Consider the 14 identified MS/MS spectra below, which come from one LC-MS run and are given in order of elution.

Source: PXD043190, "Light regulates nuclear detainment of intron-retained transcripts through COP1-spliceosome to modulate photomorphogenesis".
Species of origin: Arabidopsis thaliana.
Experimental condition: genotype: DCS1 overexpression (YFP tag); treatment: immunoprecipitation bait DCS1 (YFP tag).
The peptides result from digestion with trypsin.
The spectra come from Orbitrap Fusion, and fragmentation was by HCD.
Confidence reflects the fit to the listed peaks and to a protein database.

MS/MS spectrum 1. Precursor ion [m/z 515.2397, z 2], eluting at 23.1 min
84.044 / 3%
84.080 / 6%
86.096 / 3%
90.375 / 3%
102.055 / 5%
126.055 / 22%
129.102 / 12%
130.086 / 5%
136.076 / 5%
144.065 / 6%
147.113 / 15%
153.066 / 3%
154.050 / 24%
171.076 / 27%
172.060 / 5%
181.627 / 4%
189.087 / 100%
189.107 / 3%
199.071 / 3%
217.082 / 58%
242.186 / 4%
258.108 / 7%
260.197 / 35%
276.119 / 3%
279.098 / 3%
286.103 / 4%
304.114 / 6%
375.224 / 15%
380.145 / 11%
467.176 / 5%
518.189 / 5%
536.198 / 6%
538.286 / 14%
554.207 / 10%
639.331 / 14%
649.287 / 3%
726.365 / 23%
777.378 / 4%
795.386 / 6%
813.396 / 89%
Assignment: SESSTYDLK - 0.99
Fragment ions: [(189.09, "a(2)+"), (813.40, "y(7)+"), (217.08, "b(2)+"), (260.20, "y(2)+"), (726.37, "y(6)+"), (375.22, "y(3)+"), (147.11, "y(1)+"), (538.29, "y(4)+"), (639.33, "y(5)+"), (129.10, "y(1)-H2O+"), (380.15, "internal-TYD"), (795.39, "y(7)-H2O+"), (84.08, "imm. K-NH3"), (304.11, "b(3)+"), (102.06, "imm. E"), (130.09, "y(1)-NH3+"), (136.08, "imm. Y"), (467.18, "internal-STYD"), (286.10, "b(3)-H2O+"), (242.19, "y(2)-H2O+"), (199.07, "b(2)-H2O+"), (86.10, "imm. L/I"), (84.04, "imm. E-H2O"), (276.12, "a(3)+"), (279.10, "internal-YD")]

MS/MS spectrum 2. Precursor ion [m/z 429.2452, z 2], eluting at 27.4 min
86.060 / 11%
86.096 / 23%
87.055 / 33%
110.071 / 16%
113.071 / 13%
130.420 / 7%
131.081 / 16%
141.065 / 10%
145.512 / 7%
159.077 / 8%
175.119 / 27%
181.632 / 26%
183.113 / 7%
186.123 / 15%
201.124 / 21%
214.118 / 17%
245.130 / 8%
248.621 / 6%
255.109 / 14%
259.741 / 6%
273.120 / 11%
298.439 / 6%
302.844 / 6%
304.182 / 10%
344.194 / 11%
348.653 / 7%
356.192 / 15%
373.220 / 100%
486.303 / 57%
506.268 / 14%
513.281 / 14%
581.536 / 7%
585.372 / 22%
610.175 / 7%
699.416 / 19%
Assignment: GTNVIPTR - 0.99
Fragment ions: [(373.22, "y(3)+"), (486.30, "y(4)+"), (87.06, "imm. N"), (175.12, "y(1)+"), (86.10, "imm. L/I"), (585.37, "y(5)+"), (699.42, "y(6)+"), (214.12, "internal-NV"), (131.08, "a(2)+"), (356.19, "y(3)-NH3+"), (186.12, "internal-NV-CO"), (255.11, "b(3)-H2O+"), (273.12, "b(3)+"), (141.07, "b(2)-H2O+"), (159.08, "b(2)+")]

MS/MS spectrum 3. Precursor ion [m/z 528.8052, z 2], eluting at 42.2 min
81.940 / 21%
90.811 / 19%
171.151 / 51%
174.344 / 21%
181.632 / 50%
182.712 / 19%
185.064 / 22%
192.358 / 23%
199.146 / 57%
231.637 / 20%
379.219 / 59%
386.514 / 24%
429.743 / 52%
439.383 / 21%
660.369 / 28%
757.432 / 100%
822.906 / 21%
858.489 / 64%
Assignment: VVTPSEGIVR - 0.90
Fragment ions: [(757.43, "y(7)+"), (379.22, "y(7)++"), (199.15, "b(2)+"), (429.74, "y(8)++"), (171.15, "a(2)+")]

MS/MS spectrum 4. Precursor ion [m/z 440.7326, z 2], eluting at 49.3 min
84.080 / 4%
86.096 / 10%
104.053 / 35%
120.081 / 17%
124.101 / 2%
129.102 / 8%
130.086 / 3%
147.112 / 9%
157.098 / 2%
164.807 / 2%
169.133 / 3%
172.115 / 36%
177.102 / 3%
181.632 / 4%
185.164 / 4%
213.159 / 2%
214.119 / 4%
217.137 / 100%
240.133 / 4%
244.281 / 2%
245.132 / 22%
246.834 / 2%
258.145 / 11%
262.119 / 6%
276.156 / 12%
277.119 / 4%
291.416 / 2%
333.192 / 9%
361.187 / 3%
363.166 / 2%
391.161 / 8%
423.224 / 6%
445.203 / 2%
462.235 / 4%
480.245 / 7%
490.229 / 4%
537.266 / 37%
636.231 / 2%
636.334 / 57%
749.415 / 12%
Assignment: MLVGGFEK - 0.99
Fragment ions: [(217.14, "a(2)+"), (636.33, "y(6)+"), (537.27, "y(5)+"), (104.05, "imm. M"), (245.13, "b(2)+"), (120.08, "imm. F"), (749.42, "y(7)+"), (276.16, "y(2)+"), (258.15, "y(2)-H2O+"), (86.10, "imm. L/I"), (147.11, "y(1)+"), (129.10, "y(1)-H2O+"), (391.16, "internal-GGFE"), (480.25, "y(4)+"), (262.12, "internal-GGF"), (423.22, "y(3)+"), (185.16, "internal-LV-CO"), (462.24, "y(4)-H2O+"), (277.12, "internal-FE"), (84.08, "imm. K-NH3"), (214.12, "internal-VGG"), (130.09, "y(1)-NH3+"), (361.19, "internal-VGGF"), (157.10, "internal-VG"), (213.16, "internal-LV")]

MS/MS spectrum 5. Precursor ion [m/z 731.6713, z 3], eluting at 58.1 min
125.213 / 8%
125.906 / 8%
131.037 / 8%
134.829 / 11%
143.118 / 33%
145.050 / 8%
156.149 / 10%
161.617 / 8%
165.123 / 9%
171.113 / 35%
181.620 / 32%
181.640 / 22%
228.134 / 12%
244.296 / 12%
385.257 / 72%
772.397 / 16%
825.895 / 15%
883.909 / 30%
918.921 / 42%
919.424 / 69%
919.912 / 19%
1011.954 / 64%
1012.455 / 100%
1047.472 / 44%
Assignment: VAGEADDYERESVNASDPLR - 0.90
Fragment ions: [(1012.46, "y(18)++ iso1"), (385.26, "y(3)+"), (919.42, "y(16)++ iso1"), (1011.95, "y(18)++"), (1047.47, "y(19)++"), (918.92, "y(16)++"), (171.11, "b(2)+"), (143.12, "a(2)+"), (772.40, "y(7)+"), (825.90, "y(14)++"), (228.13, "b(3)+")]

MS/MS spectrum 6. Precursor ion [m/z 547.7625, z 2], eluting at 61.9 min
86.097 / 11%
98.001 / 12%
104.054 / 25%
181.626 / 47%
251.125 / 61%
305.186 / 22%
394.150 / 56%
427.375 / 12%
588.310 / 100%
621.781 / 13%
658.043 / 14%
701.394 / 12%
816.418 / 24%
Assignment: MFDIPADGTK - 0.90
Fragment ions: [(588.31, "y(6)+"), (251.13, "a(2)+"), (394.15, "b(3)+"), (104.05, "imm. M"), (816.42, "y(8)+"), (305.19, "y(3)+"), (701.39, "y(7)+"), (86.10, "imm. L/I")]

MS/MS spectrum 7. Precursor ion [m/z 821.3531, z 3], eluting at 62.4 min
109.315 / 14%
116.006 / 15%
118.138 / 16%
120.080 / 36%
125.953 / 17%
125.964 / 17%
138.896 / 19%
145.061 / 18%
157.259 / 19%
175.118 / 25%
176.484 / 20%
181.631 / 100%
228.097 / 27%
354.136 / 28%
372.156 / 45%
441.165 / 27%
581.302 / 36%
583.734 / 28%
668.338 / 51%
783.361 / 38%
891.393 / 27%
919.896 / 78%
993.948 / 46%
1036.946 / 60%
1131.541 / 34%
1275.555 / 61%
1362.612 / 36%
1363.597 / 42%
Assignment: SGSSASFGGSFQSGSSNFDSYKDR - 0.90
Fragment ions: [(919.90, "y(17)++"), (1275.56, "y(11)+"), (1036.95, "y(19)++"), (668.34, "y(5)+"), (372.16, "b(5)-H2O+"), (783.36, "y(6)+"), (120.08, "imm. F"), (581.30, "y(4)+"), (891.39, "y(16)++"), (175.12, "y(1)+"), (145.06, "b(2)+")]

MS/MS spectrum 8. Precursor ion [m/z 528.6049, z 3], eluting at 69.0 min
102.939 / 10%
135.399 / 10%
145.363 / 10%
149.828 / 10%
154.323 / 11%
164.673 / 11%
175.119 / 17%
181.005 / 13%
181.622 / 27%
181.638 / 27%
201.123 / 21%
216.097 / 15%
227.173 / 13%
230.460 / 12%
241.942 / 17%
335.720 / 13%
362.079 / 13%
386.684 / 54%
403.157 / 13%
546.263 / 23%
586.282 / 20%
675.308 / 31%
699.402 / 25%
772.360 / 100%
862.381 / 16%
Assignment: SQLQELIPEQQDR - 0.99
Fragment ions: [(772.36, "y(6)+"), (386.68, "y(6)++"), (675.31, "y(5)+"), (546.26, "y(4)+"), (586.28, "b(5)+"), (175.12, "y(1)+"), (216.10, "b(2)+")]

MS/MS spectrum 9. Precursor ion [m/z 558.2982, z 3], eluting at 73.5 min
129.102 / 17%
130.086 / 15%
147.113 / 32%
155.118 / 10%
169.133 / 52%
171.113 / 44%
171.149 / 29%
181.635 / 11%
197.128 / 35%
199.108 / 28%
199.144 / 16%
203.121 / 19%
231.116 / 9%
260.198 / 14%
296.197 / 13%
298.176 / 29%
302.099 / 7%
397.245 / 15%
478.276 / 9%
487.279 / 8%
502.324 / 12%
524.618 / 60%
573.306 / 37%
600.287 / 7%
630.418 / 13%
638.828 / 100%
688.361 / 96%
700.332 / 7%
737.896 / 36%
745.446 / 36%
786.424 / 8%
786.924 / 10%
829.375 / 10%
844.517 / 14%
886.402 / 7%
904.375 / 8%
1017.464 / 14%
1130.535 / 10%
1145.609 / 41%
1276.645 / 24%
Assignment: TPVVMGDEVDKEILK - 0.99
Fragment ions: [(638.83, "y(11)++"), (688.36, "y(12)++"), (524.62, "y(14)+++"), (169.13, "internal-PV-CO"), (171.11, "a(2)+"), (1145.61, "y(10)+"), (573.31, "y(10)++"), (737.90, "y(13)++"), (745.45, "y(6)+"), (197.13, "internal-PV"), (147.11, "y(1)+"), (298.18, "b(3)+"), (171.15, "internal-VV-CO"), (199.11, "b(2)+"), (1276.65, "y(11)+"), (203.12, "internal-VM-CO"), (129.10, "y(1)-H2O+"), (199.14, "internal-VV"), (397.25, "b(4)+"), (130.09, "y(1)-NH3+"), (260.20, "y(2)+"), (844.52, "y(7)+"), (630.42, "y(5)+"), (296.20, "internal-PVV"), (502.32, "y(4)+"), (786.92, "y(14)++ iso1"), (829.38, "b(8)+"), (478.28, "y(8)-H2O++"), (231.12, "internal-VM"), (487.28, "y(8)++"), (786.42, "y(14)++"), (700.33, "b(7)+"), (302.10, "internal-GDE")]

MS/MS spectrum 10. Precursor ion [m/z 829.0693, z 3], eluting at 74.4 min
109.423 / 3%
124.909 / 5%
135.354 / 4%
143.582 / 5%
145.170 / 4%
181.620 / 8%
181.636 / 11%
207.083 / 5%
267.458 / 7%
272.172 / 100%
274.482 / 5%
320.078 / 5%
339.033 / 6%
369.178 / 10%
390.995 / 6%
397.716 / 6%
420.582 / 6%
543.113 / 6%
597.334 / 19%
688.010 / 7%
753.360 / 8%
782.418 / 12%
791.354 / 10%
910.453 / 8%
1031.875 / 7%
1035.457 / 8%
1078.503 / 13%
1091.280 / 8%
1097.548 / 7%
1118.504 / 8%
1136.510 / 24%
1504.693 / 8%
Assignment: MYQRPDMITPGVDAQGQPLDPR - 0.90
Fragment ions: [(272.17, "y(2)+"), (1136.51, "b(9)+"), (597.33, "y(5)+"), (782.42, "y(7)+"), (791.35, "b(6)+"), (369.18, "internal-PGVD"), (1504.69, "b(13)+"), (1118.50, "b(9)-H2O+"), (1035.46, "b(8)+")]

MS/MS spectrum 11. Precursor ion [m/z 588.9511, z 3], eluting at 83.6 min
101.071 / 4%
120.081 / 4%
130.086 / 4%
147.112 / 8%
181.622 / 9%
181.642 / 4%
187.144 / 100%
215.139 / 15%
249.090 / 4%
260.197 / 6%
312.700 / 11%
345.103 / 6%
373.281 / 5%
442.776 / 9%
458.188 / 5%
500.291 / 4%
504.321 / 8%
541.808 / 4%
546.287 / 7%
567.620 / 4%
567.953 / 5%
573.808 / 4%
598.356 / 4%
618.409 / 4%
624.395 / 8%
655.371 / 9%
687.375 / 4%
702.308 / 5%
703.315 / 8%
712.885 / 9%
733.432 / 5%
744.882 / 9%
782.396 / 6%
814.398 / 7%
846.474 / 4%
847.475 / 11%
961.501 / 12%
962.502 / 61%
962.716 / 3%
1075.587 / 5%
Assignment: M[Oxidation]EDNLM[Oxidation]DFLPPVRR - 0.90
Fragment ions: [(312.70, "y(5)++"), (442.78, "y(7)++"), (712.89, "y(12)-CH4SO++"), (744.88, "y(12)++"), (655.37, "y(11)-CH4SO++"), (624.40, "y(5)+"), (567.95, "parent-CH4SO+++ iso1"), (687.38, "y(11)++"), (541.81, "y(9)-CH4SO++"), (500.29, "y(8)++"), (567.62, "parent-CH4SO+++"), (120.08, "imm. F"), (249.09, "a(2)+"), (573.81, "y(9)++")]

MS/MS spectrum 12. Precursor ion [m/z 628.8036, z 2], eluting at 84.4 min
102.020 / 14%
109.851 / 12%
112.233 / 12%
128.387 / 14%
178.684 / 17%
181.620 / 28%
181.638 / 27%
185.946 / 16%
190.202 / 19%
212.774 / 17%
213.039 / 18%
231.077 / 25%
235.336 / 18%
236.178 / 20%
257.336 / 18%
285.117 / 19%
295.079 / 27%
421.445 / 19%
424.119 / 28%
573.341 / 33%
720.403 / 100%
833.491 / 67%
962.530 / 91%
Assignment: M[Oxidation]M[Oxidation]ELFEGLVR - 0.90
Fragment ions: [(720.40, "y(6)+"), (962.53, "y(8)+"), (833.49, "y(7)+"), (573.34, "y(5)+"), (424.12, "b(3)+"), (295.08, "b(2)+")]

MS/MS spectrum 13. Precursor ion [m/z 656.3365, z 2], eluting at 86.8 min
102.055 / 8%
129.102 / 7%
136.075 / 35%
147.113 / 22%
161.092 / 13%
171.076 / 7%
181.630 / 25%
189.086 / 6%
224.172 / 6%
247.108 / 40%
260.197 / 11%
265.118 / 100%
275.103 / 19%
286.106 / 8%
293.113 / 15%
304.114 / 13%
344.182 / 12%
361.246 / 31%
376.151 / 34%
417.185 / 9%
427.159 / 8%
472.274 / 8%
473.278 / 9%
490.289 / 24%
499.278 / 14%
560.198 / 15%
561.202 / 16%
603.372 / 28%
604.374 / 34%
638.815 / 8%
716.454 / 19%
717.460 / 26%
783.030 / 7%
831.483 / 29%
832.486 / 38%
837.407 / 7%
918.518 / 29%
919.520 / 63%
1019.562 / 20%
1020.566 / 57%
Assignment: EYTSDILETLK - 0.99
Fragment ions: [(265.12, "a(2)+"), (136.08, "imm. Y"), (376.15, "b(3)-H2O+"), (361.25, "y(3)+"), (831.48, "y(7)+"), (918.52, "y(8)+"), (603.37, "y(5)+"), (490.29, "y(4)+"), (147.11, "y(1)+"), (1019.56, "y(9)+"), (275.10, "b(2)-H2O+"), (716.45, "y(6)+"), (293.11, "b(2)+"), (161.09, "internal-TS-CO"), (304.11, "internal-TSD"), (344.18, "internal-LET"), (260.20, "y(2)+"), (472.27, "y(4)-H2O+"), (102.06, "a(1)+"), (286.11, "internal-TSD-H2O"), (129.10, "y(1)-H2O+"), (171.08, "internal-TS-H2O"), (189.09, "internal-TS")]

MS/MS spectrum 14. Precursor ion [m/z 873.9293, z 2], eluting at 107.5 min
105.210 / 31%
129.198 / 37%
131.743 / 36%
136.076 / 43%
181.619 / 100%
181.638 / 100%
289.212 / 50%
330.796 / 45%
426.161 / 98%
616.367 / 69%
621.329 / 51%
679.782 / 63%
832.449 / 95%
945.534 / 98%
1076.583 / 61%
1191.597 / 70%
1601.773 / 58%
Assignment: QEQGLDMISEGLDALK - 0.90
Fragment ions: [(945.53, "y(9)+"), (426.16, "b(4)-NH3+"), (832.45, "y(8)+"), (1191.60, "y(11)+"), (616.37, "y(6)+"), (1076.58, "y(10)+"), (1601.77, "y(15)-NH3+")]